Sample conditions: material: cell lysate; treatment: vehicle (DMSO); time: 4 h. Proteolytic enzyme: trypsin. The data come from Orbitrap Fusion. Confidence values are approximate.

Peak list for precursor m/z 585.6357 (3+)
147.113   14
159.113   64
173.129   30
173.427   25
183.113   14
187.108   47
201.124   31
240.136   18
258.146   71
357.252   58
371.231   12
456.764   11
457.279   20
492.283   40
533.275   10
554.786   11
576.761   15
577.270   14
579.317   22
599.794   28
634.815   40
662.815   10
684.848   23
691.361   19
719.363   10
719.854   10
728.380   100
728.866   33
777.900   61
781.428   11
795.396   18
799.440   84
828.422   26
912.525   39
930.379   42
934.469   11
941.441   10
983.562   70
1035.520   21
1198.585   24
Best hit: VTVSGIYTENSNKNTK
Estimated confidence: firm, 99%
Modifications: none; Elemental formula: C74H123N21O28; Calculated mass: 1753.8846 Da; Error: +0.4 ppm; Share of listed intensity explained: 32%; Cleavages seen: 7 of 15; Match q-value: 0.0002; Protein match: Efflux RND transporter permease subunit (WMQ36_04650, A0ABV1D1I4); Residues: 800-815; Organism: Enterocloster hominis
Assigned peaks:
m/z 147.113: y1
m/z 173.129: a2
m/z 183.113: b2-H2O
m/z 201.124: b2
m/z 240.136: SGI-H2O internal
m/z 258.146: SGI internal
m/z 599.794: y10^2
m/z 684.848: y12^2
m/z 719.363: y13-H2O^2
m/z 719.854: y13-NH3^2
m/z 777.900: y14^2
m/z 828.422: y15^2
m/z 934.469: y8
m/z 1035.520: y9
m/z 1198.585: y10